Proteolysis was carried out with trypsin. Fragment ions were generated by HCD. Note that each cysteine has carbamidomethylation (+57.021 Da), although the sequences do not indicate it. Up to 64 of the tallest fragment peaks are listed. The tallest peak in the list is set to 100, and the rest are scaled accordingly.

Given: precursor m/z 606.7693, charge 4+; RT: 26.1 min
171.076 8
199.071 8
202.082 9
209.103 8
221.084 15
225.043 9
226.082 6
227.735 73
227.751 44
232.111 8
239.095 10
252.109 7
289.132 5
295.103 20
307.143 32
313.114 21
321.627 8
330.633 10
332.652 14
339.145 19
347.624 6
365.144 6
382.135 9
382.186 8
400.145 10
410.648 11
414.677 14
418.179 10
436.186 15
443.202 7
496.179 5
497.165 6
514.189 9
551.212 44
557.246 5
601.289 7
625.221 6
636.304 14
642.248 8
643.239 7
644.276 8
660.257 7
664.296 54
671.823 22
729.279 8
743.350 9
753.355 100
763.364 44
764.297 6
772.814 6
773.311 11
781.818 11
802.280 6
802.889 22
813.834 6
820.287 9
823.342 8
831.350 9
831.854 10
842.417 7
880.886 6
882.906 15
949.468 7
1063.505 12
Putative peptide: ESNSNQCVYAAHNSVVIDECK (confidence 99%)
Modified residues: only the fixed ones; Molecular formula: C98H154N30O38S2; Bonds covered: 13 of 20; Observed mass: 2423.048 Da; Stretches of unproven order: E1-Q6, A11-H12, C20-K21
Fragment annotation: y2 (307.143), y3 (436.186), y4 (551.212), y5 (664.296), y5²⁺ (332.652), y6 (763.364), y6²⁺ (382.186), y8 (949.468), y9 (1063.505), y11²⁺ (636.304), y12²⁺ (671.823), y13²⁺ (753.355), y14²⁺ (802.889), y15²⁺ (882.906), b6 (660.257), b7 (820.287), b14²⁺ (781.818), b15²⁺ (831.350), b16²⁺ (880.886), y2-H2O (289.132), y3-H2O (418.179), b2-H2O (199.071), b3-H2O (313.114), b4-H2O (400.145), b5-H2O (514.189), b6-H2O (642.248), b7-H2O (802.280), b14-H2O²⁺ (772.814), b14-NH3²⁺ (773.311), int SN (202.082), int AH (209.103), int HN (252.109), int YAAH (443.202), b15²⁺ 13C (831.854)